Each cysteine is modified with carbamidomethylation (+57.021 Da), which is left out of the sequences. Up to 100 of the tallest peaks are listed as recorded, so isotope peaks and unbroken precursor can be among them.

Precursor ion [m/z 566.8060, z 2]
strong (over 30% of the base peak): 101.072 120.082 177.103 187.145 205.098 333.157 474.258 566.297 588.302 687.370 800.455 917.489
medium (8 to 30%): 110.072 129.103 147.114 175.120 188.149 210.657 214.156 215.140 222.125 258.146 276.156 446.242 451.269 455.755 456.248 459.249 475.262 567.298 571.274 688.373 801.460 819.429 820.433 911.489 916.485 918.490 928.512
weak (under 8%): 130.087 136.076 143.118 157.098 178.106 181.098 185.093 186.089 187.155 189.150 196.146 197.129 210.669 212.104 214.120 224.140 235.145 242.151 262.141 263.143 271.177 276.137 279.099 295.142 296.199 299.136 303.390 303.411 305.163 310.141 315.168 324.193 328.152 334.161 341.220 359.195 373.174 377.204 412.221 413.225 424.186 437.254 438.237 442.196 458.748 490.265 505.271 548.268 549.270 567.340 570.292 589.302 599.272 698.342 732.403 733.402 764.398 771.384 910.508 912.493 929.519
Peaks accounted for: a2 (177.103), y4 (474.258), y7 (800.455), imm Q (101.072), y6 (687.370), imm F (120.082), y5 (588.302), b3 (333.157), b2 (205.098), y8-NH3 (911.489), y8-H2O++ (455.755), y1-H2O (129.103), y7 iso1 (801.460), y8 (928.512), y4-H2O (456.248), y6 iso1 (688.373), y1 (147.114), internal QL-CO (214.156), y4 iso1 (475.262), y2 (276.156), y2-H2O (258.146), b4 (446.242), y5-NH3 (571.274), internal VNPT (412.221), y5 iso1 (589.302), y1-NH3 (130.087), internal FQ (276.137), internal PTE (328.152), internal PTE-H2O (310.141), y3 (377.204), internal VN (214.120), internal QL (242.151), y8-NH3 iso1 (912.493), y8-H2O (910.508), y5-H2O (570.292), a2 iso1 (178.106), b3 iso1 (334.161), internal NPTE (442.196), a3 (305.163), internal VNPT iso1 (413.225), y8 iso1 (929.519), internal NP (212.104), y3-H2O (359.195), internal QLV (341.220)
Rank 1: GFQLVNPTEK
Confidence: confident
PTMs: none
Calculated monoisotopic mass: 1131.5924 Da
Precursor error: +4.4 ppm
Intensity explained: 62%
Bonds covered: 8 of 9
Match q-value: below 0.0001
Neutral mass: 1131.597 Da

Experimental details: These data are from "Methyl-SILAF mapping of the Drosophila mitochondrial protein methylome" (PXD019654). Sample: Drosophila melanogaster. Cleavage enzyme: trypsin. Fragmented by HCD.